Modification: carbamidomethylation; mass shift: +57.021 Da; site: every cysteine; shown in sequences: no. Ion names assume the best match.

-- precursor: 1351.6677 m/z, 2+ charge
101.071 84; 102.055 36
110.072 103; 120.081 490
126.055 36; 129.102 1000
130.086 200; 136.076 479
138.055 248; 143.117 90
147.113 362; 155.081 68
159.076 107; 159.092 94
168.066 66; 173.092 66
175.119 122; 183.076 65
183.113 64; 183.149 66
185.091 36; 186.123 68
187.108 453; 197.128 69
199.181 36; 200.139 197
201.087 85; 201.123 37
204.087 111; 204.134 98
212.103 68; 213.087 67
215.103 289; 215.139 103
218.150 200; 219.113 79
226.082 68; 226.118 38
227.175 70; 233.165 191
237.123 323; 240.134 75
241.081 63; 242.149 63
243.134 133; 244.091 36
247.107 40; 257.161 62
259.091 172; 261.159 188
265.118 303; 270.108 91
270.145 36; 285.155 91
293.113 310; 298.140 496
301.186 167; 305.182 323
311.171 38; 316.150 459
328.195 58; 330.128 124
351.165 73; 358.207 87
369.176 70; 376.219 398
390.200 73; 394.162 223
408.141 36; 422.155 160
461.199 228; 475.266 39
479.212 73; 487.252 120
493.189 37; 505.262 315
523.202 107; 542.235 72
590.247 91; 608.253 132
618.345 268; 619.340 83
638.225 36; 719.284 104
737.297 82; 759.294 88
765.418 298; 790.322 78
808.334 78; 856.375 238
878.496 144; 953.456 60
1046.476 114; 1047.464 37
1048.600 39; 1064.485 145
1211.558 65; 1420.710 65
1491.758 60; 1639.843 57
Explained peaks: 147.11 -> y1; 218.15 -> y2; 305.18 -> y3; 376.22 -> y4; 505.26 -> y5; 618.35 -> y6; 765.42 -> y7; 878.50 -> y8; 1048.60 -> y10; 1491.76 -> y14; 215.10 -> b2; 316.15 -> b3; 479.21 -> b4; 608.25 -> b5; 737.30 -> b6; 808.33 -> b7; 1064.49 -> b9; 1211.56 -> b10; 856.38 -> b15^2; 129.10 -> y1-18; 130.09 -> y1-17; 200.14 -> y2-18; 201.12 -> y2-17; 358.21 -> y4-18; 487.25 -> y5-18; 298.14 -> b3-18; 461.20 -> b4-18; 590.25 -> b5-18; 719.28 -> b6-18; 790.32 -> b7-18; 1046.48 -> b9-18; 1047.46 -> b9-17; 187.11 -> a2; 159.08 -> internal-AS; 173.09 -> internal-EA-28; 183.08 -> internal-EA-18; 199.18 -> internal-LL-28; 201.09 -> internal-EA; 215.14 -> internal-LE-28; 219.11 -> internal-FA; 226.08 -> internal-EN-18; 227.18 -> internal-LL; 233.17 -> internal-LF-28; 237.12 -> internal-TY-28; 241.08 -> internal-EE-18; 243.13 -> internal-LE; 244.09 -> internal-EN; 247.11 -> internal-TY-18; 257.16 -> internal-KQ; 259.09 -> internal-EE; 261.16 -> internal-LF; 265.12 -> internal-TY; 285.16 -> internal-NGL; 293.11 -> internal-YE; 328.20 -> internal-AKQ; 330.13 -> internal-EEA; 390.20 -> internal-FLE; 394.16 -> internal-TYE; 422.16 -> internal-YEE; 475.27 -> internal-AKQF; 493.19 -> internal-YEEA; 523.20 -> internal-TYEE; 101.07 -> Imm-Q; 102.06 -> Imm-E; 120.08 -> Imm-F; 136.08 -> Imm-Y
Assignment: DVTYEEAKQFAEENGLLFLEASAK
Estimated probability: 99%
Molecular formula: C121H184N28O42; Matched intensity: 82%; Cleavages seen: 18 of 23; From protein: Ras-related protein Rab-14 (RAB14, P61106); Protein's organism: Homo sapiens; Order taken from the database: D1-V2, K8-Q9, A11-N14

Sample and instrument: Derived from Homo sapiens. Recorded for this sample: strain: HUVEC (primary human umbilical vein endothelial cells); material: endothelial cells; extract: cytoplasmic protein fraction; treatment: untreated control; method: Q Exactive, data-dependent acquisition, label-free. Enzyme: trypsin. The fragments were produced by HCD.